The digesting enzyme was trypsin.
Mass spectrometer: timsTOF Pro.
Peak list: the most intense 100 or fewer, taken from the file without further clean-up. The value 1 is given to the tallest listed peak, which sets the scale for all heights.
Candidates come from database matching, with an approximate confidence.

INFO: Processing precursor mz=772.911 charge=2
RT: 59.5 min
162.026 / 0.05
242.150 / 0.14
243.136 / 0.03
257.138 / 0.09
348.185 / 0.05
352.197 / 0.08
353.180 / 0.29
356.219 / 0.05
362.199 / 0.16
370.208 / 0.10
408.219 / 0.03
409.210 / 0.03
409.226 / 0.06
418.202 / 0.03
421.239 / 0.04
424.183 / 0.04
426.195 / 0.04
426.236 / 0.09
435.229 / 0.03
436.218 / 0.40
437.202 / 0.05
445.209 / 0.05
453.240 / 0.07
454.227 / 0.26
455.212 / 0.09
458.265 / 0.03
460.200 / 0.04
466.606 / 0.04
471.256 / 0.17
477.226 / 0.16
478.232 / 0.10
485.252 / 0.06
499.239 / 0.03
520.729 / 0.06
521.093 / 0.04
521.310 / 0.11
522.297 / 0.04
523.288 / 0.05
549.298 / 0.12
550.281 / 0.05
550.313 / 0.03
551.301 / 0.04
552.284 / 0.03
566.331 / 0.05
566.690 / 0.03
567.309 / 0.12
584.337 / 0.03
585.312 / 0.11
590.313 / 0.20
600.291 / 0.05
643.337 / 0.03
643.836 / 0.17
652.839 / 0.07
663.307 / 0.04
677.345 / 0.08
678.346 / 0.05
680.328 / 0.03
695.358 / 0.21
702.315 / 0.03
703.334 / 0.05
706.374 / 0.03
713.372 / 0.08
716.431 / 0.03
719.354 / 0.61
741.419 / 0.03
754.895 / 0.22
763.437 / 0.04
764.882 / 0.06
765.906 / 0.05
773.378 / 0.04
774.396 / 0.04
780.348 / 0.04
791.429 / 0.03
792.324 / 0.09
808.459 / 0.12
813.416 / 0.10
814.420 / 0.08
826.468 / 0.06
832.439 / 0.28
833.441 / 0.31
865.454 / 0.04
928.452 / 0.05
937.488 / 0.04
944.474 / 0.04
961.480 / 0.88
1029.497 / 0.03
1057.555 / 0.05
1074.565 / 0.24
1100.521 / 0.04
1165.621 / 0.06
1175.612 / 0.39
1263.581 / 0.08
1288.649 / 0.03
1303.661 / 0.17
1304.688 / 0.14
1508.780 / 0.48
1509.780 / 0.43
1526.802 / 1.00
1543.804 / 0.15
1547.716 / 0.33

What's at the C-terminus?
K, lysine.

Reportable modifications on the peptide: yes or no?
No modifications to list.

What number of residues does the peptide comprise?
A total of 13 residues.

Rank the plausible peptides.
QLQTLEIELDSQK
Confidence: 0.90
Not ruled out: QIQTLEIELDSQK (confidence 0.05)
These differ only by I and L, which have the same mass.

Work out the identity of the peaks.
y3 = 362.199, y4 = 477.226, y5 = 590.313, y6 = 719.354, y7 = 832.439, y8 = 961.480, y9 = 1074.565, y10 = 1175.612, y11 = 1303.661, b2 = 242.150, b3 = 370.208, b4 = 471.256, b5 = 584.337, b6 = 713.372, b7 = 826.468, y4-NH3 = 460.200, y11-H2O 2+ = 643.337, b3-H2O = 352.197, b3-NH3 = 353.180, b4-H2O = 453.240, b4-NH3 = 454.227, b5-H2O = 566.331, b5-NH3 = 567.309, b7-H2O = 808.459, b8-H2O = 937.488, b10-H2O = 1165.621, int(LEI) = 356.219, y4 M+1 = 478.232

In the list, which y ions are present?
y3, y4, y5, y6, y7, y8, y9, y10 and y11.

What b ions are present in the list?
b2, b3, b4, b5, b6 and b7.

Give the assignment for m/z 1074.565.
The peak at m/z 1074.565 is assigned to y9, which represents the last 9 residues (LEIELDSQK), charge 1+.

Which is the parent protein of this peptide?
Keratin, type I cytoskeletal 18 (krt18, O57607, Oncorhynchus mykiss), residues 311 to 323; the same sequence is also encoded elsewhere (other genes: 14).